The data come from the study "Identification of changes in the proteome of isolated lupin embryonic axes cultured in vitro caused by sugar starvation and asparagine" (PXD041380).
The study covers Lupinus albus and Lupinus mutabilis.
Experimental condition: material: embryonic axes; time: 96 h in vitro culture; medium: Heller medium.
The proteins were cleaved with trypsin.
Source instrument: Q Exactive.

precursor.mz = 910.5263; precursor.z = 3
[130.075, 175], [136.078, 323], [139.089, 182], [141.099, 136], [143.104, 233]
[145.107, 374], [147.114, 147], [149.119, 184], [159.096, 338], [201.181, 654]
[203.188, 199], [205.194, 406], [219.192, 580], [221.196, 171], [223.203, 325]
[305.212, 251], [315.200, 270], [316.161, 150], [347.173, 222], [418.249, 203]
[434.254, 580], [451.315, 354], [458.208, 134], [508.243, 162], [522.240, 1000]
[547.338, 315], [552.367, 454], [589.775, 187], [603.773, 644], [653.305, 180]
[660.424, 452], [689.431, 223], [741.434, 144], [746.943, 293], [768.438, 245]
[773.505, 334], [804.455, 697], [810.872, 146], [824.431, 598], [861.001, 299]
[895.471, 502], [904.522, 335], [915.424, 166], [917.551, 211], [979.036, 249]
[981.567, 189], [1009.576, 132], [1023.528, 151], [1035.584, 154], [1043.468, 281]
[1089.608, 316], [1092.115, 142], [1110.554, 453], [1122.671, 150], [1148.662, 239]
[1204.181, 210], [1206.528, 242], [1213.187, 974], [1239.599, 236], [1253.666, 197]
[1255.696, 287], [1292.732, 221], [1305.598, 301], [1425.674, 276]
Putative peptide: (itraq8)-ELLVGK(itraq8)DDELLQTN(deam)TK(itraq8), 0.98
PTMs: an iTRAQ 8-plex tag on the N-terminus, an iTRAQ 8-plex tag on K6, deamidation on N14 and an iTRAQ 8-plex tag on K16 | Theoretical neutral mass: 2728.5627 Da | Matched intensity: 28% | Bond coverage: 9 of 15 | Source protein: NAD(P)-binding domain-containing protein (LLUT_LOCUS7088, A0AAV1W9Y1) | Location: 188-203 | Observed mass: 2728.557 Da | Order not shown by the fragments: V4-E9, T13-N14
Fragment matches:
cleaved tag	305.212
b1	434.254
y1	451.315
b2	547.338
y2	552.367
b3	660.424
y4	768.438
b9++	804.455
b10++	861.001
prec-H2O+++	904.522
b11++	917.551
b12++	981.567
y6	1009.576
y13++	1035.584
b14++	1089.608
y14++	1092.115
y7	1122.671
y15++	1148.662